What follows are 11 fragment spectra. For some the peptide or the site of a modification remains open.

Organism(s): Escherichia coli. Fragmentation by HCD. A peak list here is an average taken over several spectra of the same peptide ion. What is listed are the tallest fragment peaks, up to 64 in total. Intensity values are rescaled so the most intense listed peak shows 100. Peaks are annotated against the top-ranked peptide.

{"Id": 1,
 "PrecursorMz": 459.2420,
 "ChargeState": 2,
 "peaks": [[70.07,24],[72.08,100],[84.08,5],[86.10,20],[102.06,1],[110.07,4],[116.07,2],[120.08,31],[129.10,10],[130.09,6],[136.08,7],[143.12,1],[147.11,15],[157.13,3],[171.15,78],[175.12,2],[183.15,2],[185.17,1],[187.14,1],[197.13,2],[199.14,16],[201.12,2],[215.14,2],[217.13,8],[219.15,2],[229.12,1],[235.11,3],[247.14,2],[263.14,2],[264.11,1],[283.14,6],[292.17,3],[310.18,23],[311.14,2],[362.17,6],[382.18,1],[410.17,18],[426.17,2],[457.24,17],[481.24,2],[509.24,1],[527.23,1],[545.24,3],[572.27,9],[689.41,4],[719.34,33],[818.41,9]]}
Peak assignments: 147.11 (y(1)), 310.18 (y(2)), 457.24 (y(3)), 572.27 (y(4)), 719.34 (y(5)), 818.41 (y(6)), 199.14 (b(2)), 129.10 (y(1)-18), 130.09 (y(1)-17), 292.17 (y(2)-18), 171.15 (a(2)), 219.15 (internal-VF-28), 247.14 (internal-VF), 283.14 (internal-FY-28), 311.14 (internal-FY), 362.17 (internal-VFD), 410.17 (internal-FDF), 426.17 (internal-DFY), 509.24 (internal-VFDF), 72.08 (imm. V), 84.08 (imm. K-17), 120.08 (imm. F), 136.08 (imm. Y)
Proposed sequence: VVFDFYK
Chance of being right: 0.99
Elemental formula: C47H64N8O11 | Intensity explained: 81%

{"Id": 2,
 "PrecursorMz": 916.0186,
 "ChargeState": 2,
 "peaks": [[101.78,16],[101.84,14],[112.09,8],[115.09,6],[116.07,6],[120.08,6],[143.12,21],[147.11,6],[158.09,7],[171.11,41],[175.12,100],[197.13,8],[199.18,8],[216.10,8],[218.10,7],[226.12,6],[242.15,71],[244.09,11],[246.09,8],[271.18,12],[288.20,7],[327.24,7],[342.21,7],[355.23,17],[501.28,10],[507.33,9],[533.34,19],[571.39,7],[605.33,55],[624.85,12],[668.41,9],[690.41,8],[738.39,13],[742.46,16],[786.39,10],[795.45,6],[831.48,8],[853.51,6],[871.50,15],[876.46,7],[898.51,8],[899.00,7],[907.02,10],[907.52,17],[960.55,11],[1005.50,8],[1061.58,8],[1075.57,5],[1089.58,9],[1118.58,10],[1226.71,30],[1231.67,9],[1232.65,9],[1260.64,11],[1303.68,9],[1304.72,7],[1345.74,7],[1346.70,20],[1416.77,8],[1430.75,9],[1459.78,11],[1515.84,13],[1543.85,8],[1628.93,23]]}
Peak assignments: 175.12 (y(1)), 288.20 (y(2)), 571.39 (y(5)), 742.46 (y(7)), 871.50 (y(8)), 1226.71 (y(11)), 795.45 (y(14)^2), 171.11 (b(2)), 242.15 (b(3)), 355.23 (b(4)), 605.33 (b(6)), 960.55 (b(9)), 1089.58 (b(10)), 1260.64 (b(12)), 1430.75 (b(14)), 158.09 (y(1)-17), 271.18 (y(2)-17), 668.41 (y(6)-17), 1346.70 (y(12)-17), 1459.78 (y(13)-17), 143.12 (a(2)), 327.24 (a(4)), 1061.58 (a(10)), 1232.65 (a(12)), 907.02 (p-18^2), 112.09 (imm. R-17), 907.52 (p-18^2 iso1)
Proposed sequence: GLALLDLIEEGNLGLIR with a sodium ion in place of a proton (+21.982 Da) (unlocalised)
Chance of being right: 0.99

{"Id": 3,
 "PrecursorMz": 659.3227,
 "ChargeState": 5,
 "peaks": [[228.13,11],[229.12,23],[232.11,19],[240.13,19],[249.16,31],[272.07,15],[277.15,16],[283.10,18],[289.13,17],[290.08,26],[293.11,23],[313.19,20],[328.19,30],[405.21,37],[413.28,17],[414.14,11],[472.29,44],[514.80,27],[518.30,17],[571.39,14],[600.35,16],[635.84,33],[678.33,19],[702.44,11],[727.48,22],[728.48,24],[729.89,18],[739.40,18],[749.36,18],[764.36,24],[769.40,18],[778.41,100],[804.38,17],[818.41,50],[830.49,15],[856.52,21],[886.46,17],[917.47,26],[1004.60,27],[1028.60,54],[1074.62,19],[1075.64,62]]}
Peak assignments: 635.84 (y(10)^2), 729.89 (y(12)^2), 778.41 (y(13)^2), 277.15 (b(2)), 405.21 (b(3)), 518.30 (b(4)), 678.33 (b(5)), 749.36 (b(6)), 249.16 (a(2))
Proposed sequence: YLQLC(+57.02)AEQNMQVC(+57.02)VPSTPAQVYHMLRR
Chance of being right: 0.90
Elemental formula: C141H226N42O41S4 | Intensity explained: 27%

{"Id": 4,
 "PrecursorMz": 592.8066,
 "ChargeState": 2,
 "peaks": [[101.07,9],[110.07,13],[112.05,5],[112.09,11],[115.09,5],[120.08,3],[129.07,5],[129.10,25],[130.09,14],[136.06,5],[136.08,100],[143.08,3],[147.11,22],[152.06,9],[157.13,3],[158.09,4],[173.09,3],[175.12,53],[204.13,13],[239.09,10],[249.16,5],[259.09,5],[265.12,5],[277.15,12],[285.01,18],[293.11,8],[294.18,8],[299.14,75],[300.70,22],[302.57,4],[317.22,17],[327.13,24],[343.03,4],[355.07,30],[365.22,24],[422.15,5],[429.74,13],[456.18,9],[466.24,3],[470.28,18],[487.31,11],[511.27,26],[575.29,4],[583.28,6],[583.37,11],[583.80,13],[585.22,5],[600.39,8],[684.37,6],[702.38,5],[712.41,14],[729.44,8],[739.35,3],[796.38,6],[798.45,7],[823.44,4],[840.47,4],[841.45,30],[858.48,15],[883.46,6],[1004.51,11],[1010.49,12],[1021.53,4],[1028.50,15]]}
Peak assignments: 175.12 (y(1)), 487.31 (y(4)), 600.39 (y(5)), 300.70 (y(5)^2), 729.44 (y(6)), 365.22 (y(6)^2), 858.48 (y(7)), 429.74 (y(7)^2), 1021.53 (y(8)), 511.27 (y(8)^2), 327.13 (b(2)), 456.18 (b(3)), 585.22 (b(4)), 1010.49 (b(8)), 158.09 (y(1)-17), 470.28 (y(4)-17), 583.37 (y(5)-17), 712.41 (y(6)-17), 840.47 (y(7)-18), 841.45 (y(7)-17), 1004.51 (y(8)-17), 299.14 (a(2)), 583.80 (p-18^2), 259.09 (internal-EE), 265.12 (internal-YE-28), 293.11 (internal-YE), 422.15 (internal-YEE), 112.09 (imm. R-17), 136.08 (imm. Y)
Proposed sequence: YYEELGVRR
Chance of being right: 0.99
Elemental formula: C53H81N15O16 | Intensity explained: 64%

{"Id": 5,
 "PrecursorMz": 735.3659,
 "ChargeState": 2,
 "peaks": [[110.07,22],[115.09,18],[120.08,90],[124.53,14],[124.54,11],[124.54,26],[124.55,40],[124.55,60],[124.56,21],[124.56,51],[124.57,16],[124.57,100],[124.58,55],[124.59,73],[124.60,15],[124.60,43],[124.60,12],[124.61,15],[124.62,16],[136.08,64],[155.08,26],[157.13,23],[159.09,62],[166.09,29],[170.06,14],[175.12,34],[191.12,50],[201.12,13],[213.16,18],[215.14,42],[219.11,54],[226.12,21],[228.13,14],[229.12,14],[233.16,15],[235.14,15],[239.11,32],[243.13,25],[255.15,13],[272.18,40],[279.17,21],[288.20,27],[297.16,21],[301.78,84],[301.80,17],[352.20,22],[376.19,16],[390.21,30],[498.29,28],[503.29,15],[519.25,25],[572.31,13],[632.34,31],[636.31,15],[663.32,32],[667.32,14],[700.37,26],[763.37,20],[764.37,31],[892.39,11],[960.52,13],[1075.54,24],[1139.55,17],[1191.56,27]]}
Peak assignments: 166.09 (y(1)), 279.17 (y(2)), 667.32 (b(5)), 764.37 (b(6)), 1191.56 (b(10)), 272.18 (a(2)), 110.07 (imm. H), 120.08 (imm. F), 159.09 (imm. W)
Proposed sequence: WLETHPMPQALF
Chance of being right: 0.90
Elemental formula: C70H100N16O17S | Intensity explained: 18%

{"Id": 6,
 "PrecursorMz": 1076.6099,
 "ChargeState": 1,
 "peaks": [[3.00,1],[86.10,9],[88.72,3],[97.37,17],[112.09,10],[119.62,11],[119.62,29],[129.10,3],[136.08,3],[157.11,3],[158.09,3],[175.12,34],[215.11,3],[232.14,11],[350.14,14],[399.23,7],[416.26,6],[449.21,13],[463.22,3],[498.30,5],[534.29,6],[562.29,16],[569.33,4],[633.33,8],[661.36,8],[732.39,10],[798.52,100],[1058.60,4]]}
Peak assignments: 175.12 (y(1)), 232.14 (y(2)), 416.26 (y(4)), 798.52 (y(8)), 350.14 (b(3)), 449.21 (b(4)), 562.29 (b(5)), 661.36 (b(6)), 732.39 (b(7)), 157.11 (y(1)-18), 498.30 (y(5)-17), 534.29 (a(5)), 1058.60 (p-18), 399.23 (internal-DAVL), 86.10 (imm. L/I), 112.09 (imm. R-17), 136.08 (imm. Y)
Proposed sequence: YDAVLVAIGR
Chance of being right: 0.99
Elemental formula: C49H81N13O14 | Intensity explained: 75%

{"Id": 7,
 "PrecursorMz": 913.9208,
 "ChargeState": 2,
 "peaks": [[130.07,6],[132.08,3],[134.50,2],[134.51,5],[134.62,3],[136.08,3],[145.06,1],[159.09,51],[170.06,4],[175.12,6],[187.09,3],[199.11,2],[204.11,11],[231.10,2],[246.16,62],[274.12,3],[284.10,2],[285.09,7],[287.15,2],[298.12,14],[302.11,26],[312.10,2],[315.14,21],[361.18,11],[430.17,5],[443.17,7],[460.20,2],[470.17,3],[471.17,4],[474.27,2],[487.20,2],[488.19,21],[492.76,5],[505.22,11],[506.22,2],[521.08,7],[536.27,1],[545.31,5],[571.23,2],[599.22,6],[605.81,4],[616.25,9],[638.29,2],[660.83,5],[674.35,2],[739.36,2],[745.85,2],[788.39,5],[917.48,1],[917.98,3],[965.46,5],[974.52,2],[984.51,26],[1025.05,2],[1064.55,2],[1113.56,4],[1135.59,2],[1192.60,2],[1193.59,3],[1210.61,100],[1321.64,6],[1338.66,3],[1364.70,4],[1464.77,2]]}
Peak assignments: 175.12 (y(1)), 246.16 (y(2)), 361.18 (y(3)), 474.27 (y(4)), 545.31 (y(5)), 674.35 (y(6)), 788.39 (y(7)), 984.51 (y(9)), 492.76 (y(9)^2), 1113.56 (y(10)), 1210.61 (y(11)), 605.81 (y(11)^2), 302.11 (b(2)), 488.19 (b(3)), 1192.60 (y(11)-18), 1193.59 (y(11)-17), 1321.64 (y(12)-18), 284.10 (b(2)-18), 599.22 (b(4)-18), 274.12 (a(2)), 460.20 (a(3)), 159.09 (imm. W)
Proposed sequence: WDWQ(+0.98)PEPVNEALN(+0.98)AR
Chance of being right: 0.99
Elemental formula: C82H115N21O27 | Intensity explained: 66%

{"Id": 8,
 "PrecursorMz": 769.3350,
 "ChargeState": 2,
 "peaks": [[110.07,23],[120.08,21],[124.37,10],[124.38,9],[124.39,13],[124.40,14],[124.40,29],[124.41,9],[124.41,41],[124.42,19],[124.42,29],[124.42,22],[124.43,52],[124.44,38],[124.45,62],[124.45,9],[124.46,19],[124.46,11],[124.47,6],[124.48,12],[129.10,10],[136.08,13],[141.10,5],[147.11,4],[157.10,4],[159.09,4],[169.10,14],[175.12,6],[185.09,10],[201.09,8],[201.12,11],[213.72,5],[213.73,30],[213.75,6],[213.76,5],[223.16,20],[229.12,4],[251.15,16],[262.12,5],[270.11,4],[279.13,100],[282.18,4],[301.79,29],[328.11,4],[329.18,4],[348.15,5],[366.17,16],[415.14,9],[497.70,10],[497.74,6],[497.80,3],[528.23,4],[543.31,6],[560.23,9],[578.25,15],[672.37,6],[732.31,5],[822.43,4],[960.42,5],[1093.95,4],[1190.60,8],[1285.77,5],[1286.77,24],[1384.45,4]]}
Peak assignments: 279.13 (y(2)), 366.17 (y(3)), 578.25 (y(5)), 732.31 (b(6)), 960.42 (b(8)), 348.15 (y(3)-18), 560.23 (y(5)-18), 136.08 (imm. Y), 159.09 (imm. W)
Proposed sequence: WGC(+57.02)SQILDPDSPY
Chance of being right: 0.90
Elemental formula: C68H96N16O23S | Intensity explained: 19%

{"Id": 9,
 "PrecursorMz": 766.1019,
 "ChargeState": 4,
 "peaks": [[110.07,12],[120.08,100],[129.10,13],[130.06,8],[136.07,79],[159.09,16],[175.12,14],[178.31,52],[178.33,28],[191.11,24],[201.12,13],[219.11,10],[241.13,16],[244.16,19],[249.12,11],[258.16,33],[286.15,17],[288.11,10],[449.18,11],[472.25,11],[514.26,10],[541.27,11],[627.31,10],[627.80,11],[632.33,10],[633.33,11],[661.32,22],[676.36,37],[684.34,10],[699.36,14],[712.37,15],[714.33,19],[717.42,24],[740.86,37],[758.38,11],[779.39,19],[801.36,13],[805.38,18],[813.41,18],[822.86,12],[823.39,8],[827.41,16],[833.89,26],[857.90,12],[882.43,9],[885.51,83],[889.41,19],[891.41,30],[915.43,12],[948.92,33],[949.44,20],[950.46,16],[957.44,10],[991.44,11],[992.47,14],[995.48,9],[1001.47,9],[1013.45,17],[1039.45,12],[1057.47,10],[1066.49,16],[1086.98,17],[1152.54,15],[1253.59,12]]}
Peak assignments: 244.16 (y(2)), 676.36 (y(6)), 813.41 (y(7)), 950.46 (y(8)), 541.27 (y(9)^2), 1152.54 (y(10)), 1253.59 (y(11)), 627.31 (y(11)^2), 712.37 (y(13)^2), 740.86 (y(14)^2), 805.38 (y(15)^2), 833.89 (y(16)^2), 891.41 (y(17)^2), 948.92 (y(18)^2), 1013.45 (y(19)^2), 1086.98 (y(20)^2), 286.15 (b(2)), 514.26 (b(4)), 661.32 (b(5)), 758.38 (b(6)), 889.41 (b(7)), 129.10 (y(1)-18), 882.43 (y(17)-18^2), 258.16 (a(2)), 633.33 (a(5)), 249.12 (internal-FT), 110.07 (imm. H), 120.08 (imm. F), 159.09 (imm. W), 627.80 (y(11)^2 iso1), 949.44 (y(18)^2 iso1)
Proposed sequence: WVIDFPMFEDDGEGGLTAMHHPFTSPK
Chance of being right: 0.99
Elemental formula: C140H197N33O41S2 | Intensity explained: 51%

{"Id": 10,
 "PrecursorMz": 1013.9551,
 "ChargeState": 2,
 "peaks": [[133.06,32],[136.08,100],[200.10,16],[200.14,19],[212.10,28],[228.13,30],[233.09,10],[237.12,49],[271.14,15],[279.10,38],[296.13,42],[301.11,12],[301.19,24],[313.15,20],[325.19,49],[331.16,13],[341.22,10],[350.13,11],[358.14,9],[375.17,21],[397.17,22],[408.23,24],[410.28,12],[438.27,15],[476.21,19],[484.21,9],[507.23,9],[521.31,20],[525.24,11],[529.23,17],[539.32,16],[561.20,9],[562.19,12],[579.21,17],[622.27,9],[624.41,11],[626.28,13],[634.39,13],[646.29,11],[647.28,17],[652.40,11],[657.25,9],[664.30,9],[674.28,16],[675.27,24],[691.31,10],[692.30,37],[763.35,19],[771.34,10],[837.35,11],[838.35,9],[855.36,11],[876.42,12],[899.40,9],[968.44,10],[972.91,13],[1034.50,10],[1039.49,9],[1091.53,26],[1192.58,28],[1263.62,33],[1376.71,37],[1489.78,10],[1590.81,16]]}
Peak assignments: 133.06 (y(1)), 296.13 (y(2)), 397.17 (y(3)), 525.24 (y(4)), 626.28 (y(5)), 279.10 (b(2)), 350.13 (b(3)), 579.21 (b(5)), 692.30 (b(6)), 855.36 (b(7)), 968.44 (b(8)), 1039.49 (b(9)), 507.23 (y(4)-18), 771.34 (y(6)-18), 899.40 (y(7)-18), 561.20 (b(5)-18), 562.19 (b(5)-17), 674.28 (b(6)-18), 675.27 (b(6)-17), 837.35 (b(7)-18), 838.35 (b(7)-17), 664.30 (a(6)), 271.14 (internal-AAQ), 301.11 (internal-AN(+0.98)N), 313.15 (internal-TQT-18), 331.16 (internal-TQT), 136.08 (imm. Y)
Proposed sequence: YDAN(+0.98)NIYLAAQYTQTYN
Chance of being right: 0.55
Other possibilities: YDANN(+0.98)IYLAAQYTQTYN, 0.40
Too few site-determining ions to place the modification firmly.

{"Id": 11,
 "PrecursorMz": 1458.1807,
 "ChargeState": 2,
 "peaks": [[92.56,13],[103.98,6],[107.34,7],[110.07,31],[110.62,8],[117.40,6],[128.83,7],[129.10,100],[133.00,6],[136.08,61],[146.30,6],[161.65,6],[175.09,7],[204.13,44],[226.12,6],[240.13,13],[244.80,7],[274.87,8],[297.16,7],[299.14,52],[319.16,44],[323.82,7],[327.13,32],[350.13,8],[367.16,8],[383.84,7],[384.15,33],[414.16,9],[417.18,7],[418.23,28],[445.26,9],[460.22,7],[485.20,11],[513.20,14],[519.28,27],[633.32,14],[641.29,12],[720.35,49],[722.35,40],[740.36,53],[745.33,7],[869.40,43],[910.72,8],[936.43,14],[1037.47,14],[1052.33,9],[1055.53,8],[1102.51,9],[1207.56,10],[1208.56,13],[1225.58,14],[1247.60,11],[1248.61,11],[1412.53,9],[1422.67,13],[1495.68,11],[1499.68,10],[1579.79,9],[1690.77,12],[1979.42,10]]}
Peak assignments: 204.13 (y(2)), 319.16 (y(3)), 418.23 (y(4)), 519.28 (y(5)), 633.32 (y(6)), 720.35 (y(7)), 936.43 (y(9)), 1037.47 (y(10)), 1247.60 (y(12)), 1690.77 (y(17)), 327.13 (b(2)), 384.15 (b(3)), 513.20 (b(4)), 641.29 (b(5)), 740.36 (b(6)), 869.40 (b(7)), 1225.58 (b(10)), 129.10 (y(1)-18), 722.35 (b(6)-18), 1207.56 (b(10)-18), 1208.56 (b(10)-17), 299.14 (a(2)), 485.20 (a(4)), 350.13 (internal-YGE), 136.08 (imm. Y), 1248.61 (y(12) iso1)
Proposed sequence: YYGEKVENKNPGN(+0.98)SSPITSESNTVDGK
Chance of being right: 0.99
Elemental formula: C123H191N33O49 | Intensity explained: 72%